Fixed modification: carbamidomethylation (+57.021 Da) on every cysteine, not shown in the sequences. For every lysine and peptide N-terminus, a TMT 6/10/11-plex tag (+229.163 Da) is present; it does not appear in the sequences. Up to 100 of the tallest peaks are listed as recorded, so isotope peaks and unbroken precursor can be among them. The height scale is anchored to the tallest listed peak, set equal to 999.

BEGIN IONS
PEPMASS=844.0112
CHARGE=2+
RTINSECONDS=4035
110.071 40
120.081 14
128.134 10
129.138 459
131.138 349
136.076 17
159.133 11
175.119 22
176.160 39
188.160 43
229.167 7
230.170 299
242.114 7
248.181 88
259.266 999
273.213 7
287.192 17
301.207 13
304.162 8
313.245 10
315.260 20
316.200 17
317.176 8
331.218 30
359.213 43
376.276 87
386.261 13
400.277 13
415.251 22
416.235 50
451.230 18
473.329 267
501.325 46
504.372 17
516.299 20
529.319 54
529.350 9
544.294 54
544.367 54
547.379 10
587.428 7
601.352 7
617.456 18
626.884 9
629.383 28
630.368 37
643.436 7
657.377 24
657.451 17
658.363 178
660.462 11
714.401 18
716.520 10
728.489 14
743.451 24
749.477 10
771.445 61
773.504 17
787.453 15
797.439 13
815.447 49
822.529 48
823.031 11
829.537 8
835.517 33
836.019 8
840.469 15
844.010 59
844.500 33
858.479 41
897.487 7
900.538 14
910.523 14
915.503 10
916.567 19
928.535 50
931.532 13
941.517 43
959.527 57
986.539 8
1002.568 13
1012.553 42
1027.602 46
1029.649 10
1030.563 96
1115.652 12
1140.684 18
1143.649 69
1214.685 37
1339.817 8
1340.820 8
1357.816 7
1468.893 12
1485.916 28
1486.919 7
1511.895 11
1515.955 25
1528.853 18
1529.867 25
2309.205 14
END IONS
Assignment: EGLEISTALAPK
Assignment confidence: high, 90%
Modifications: only the fixed ones | Elemental formula: C70[13C]8H133N15[15N]2O23 | Theoretical neutral mass: 1685.9969 Da | Intensity explained: 54% | Bonds covered: 11 of 11 | Precursor neutral mass: 1686.008 Da
Identified fragments: 376.276 -> y1 | 473.329 -> y2 | 544.367 -> y3 | 657.451 -> y4 | 728.489 -> y5 | 829.537 -> y6 | 916.567 -> y7 | 1029.649 -> y8 | 359.213 -> b1 | 416.235 -> b2 | 529.319 -> b3 | 658.363 -> b4 | 771.445 -> b5 | 858.479 -> b6 | 959.527 -> b7 | 1030.563 -> b8 | 1143.649 -> b9 | 1214.685 -> b10 | 1140.684 -> y9-H2O | 840.469 -> b6-H2O | 941.517 -> b7-H2O | 1012.553 -> b8-H2O | 331.218 -> a1 | 501.325 -> a3 | 630.368 -> a4 | 743.451 -> a5 | 931.532 -> a7 | 1002.568 -> a8 | 1115.652 -> a9 | 844.010 -> parent^2 | 230.170 -> whole tag | 128.134 -> reporter | 129.138 -> reporter | 131.138 -> reporter

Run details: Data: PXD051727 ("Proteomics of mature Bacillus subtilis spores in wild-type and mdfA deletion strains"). The biological material was derived from Bacillus subtilis PY79. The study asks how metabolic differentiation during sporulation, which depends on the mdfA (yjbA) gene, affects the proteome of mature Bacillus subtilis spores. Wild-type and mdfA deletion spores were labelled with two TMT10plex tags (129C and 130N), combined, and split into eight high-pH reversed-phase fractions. Experimental condition: strain: PY79; material: mature spores; extract: high pH reversed-phase peptide fraction; fraction: 5. Enzyme: trypsin. MS used: Orbitrap Fusion.